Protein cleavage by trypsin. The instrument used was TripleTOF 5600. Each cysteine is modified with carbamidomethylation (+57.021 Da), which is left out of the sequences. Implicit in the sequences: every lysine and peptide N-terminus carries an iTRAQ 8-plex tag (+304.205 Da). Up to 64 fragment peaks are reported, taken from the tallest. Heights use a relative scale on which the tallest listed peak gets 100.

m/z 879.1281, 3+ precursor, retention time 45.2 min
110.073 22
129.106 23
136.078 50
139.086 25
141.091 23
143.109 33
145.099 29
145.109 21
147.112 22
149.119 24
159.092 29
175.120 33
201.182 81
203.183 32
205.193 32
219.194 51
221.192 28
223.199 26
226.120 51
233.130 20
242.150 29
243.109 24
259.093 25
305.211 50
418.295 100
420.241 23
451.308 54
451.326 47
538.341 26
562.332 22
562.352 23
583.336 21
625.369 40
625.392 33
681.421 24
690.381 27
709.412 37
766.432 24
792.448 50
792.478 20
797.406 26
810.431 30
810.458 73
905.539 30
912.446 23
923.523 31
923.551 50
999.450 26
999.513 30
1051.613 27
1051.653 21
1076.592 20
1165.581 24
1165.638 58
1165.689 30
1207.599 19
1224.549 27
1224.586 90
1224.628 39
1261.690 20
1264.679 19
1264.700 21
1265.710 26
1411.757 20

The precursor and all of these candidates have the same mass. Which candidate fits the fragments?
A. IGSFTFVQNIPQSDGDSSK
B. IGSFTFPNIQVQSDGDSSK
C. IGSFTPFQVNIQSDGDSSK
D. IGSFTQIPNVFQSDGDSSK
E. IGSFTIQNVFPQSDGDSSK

Which one? E, IGSFTIQNVFPQSDGDSSK.

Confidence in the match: firm, 99%
Annotation:
| m/z | ion |
|---|---|
| 451.326 | y1 |
| 538.341 | y2 |
| 625.392 | y3 |
| 912.446 | y6 |
| 1224.586 | y9 |
| 418.295 | b1 |
| 562.352 | b3 |
| 709.412 | b4 |
| 810.458 | b5 |
| 923.551 | b6 |
| 1051.613 | b7 |
| 1165.638 | b8 |
| 1264.700 | b9 |
| 1411.757 | b10 |
| 792.448 | b5-H2O |
| 905.539 | b6-H2O |
| 681.421 | a4 |
| 305.211 | intact tag |
| 1265.710 | b9 13C |